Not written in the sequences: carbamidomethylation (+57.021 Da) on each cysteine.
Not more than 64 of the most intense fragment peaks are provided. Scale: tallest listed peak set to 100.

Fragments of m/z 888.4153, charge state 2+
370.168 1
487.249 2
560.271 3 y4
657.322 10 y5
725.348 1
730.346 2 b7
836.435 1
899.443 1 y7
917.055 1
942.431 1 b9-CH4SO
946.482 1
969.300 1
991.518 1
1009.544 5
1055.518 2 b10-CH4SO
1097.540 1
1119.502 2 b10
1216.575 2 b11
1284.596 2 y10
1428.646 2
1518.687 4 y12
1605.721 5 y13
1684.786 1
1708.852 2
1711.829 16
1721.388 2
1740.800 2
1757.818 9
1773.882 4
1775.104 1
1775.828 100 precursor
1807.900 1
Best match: GLSAYTHM(ox)ELPYYSK
Est. probability: 0.99
Elemental formula: C81H118N18O25S
Theoretical neutral mass: 1774.8236 Da
Mass error: -4.3 ppm
Backbone bonds with an ion: 7 of 14
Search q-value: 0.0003
Protein match: Origin recognition complex subunit 5 (Orc5, Q9WUV0)
Neutral mass: 1774.816 Da

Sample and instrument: Organism(s): Mus musculus. The study examines the role of Lima1 in mouse embryos and pluripotent stem cells, including its control by the naive pluripotency circuit and its function in membrane blebbing and mitochondrial energetics. This proteomics dataset identifies potential Lima1 interactors by proximity-dependent biotinylation followed by enrichment of biotinylated peptides. The sample: treatment: proximity-dependent biotinylation of Lima1 interactors; extract: anti-biotin antibody enrichment of biotinylated peptides. Digestion: trypsin. Measurements were performed with timsTOF Pro as the instrument. Multiply charged fragments may be listed at their singly charged m/z, since the data were charge-deconvoluted.